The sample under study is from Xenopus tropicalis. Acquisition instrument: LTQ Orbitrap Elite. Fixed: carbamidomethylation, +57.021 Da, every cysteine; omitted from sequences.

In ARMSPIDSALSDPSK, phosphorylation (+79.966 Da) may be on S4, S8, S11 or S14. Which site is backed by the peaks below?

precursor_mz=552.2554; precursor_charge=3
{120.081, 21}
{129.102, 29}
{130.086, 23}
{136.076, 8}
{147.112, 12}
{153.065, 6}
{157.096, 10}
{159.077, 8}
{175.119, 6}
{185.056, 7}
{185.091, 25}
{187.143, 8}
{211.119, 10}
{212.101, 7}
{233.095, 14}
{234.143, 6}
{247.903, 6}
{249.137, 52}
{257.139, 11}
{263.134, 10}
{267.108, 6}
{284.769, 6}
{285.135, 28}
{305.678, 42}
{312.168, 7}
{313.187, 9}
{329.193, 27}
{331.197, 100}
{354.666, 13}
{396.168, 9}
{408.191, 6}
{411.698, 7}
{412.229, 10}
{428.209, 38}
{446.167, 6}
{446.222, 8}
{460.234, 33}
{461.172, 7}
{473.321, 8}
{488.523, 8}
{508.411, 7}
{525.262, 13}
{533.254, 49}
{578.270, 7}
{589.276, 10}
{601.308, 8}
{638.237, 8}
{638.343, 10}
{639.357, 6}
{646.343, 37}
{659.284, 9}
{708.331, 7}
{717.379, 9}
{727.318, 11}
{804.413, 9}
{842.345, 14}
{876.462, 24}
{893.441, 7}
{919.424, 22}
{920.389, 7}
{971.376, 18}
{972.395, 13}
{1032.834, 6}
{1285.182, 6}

ARMS(+79.97)PIDSALSDPSK, modified at S4. When tested against y8 at 804.413 and y9 at 919.424, the placement at S4 holds and the placement at S8 does not. A fit to y5 at 533.254, y6 at 646.343 and y9 at 919.424 is obtained with S4 and not with S11. Ion(s) y5 at 533.254, y6 at 646.343 and y9 at 919.424: match for S4, no match for S14.

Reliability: 99%
Matched peaks:
129.10 → y1-H2O
130.09 → y1-NH3
147.11 → y1
157.10 → y3-H2O^2+
159.08 → int. SA
185.09 → int. PS
211.12 → b2-NH3
234.14 → y2
263.13 → b5-H3PO4^2+
313.19 → y3-H2O
331.20 → y3
428.21 → b4-H3PO4
446.22 → y4
461.17 → b8-NH3^2+
525.26 → b5-H3PO4
533.25 → y5
638.34 → b6-H3PO4
639.36 → b6-H3PO4 M+1
646.34 → y6
717.38 → y7
804.41 → y8
919.42 → y9